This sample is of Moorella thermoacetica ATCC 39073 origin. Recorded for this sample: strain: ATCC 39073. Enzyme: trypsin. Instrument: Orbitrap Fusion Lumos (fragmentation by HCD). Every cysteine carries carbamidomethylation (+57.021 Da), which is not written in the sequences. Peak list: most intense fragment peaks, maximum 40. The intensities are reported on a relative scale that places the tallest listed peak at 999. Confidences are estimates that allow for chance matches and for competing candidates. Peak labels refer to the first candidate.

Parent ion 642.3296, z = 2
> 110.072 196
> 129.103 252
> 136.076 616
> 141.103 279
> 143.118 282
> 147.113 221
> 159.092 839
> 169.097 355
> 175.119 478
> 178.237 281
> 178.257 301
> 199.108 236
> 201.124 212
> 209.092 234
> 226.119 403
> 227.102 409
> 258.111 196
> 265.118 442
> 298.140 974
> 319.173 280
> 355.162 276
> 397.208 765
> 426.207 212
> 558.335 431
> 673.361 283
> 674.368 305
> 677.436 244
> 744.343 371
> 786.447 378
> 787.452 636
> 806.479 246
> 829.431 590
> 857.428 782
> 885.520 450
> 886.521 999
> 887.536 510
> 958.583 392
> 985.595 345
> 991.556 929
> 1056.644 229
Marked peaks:
- 175.119: y1+
- 677.436: y5+
- 806.479: y6+
- 991.556: y8+
- 265.118: a2+
- 136.076: immonium Y
Peptide call: YEGQEYLIIR
Probability correct: 70%
Runners-up: nothing close
Precursor neutral mass: 1282.645 Da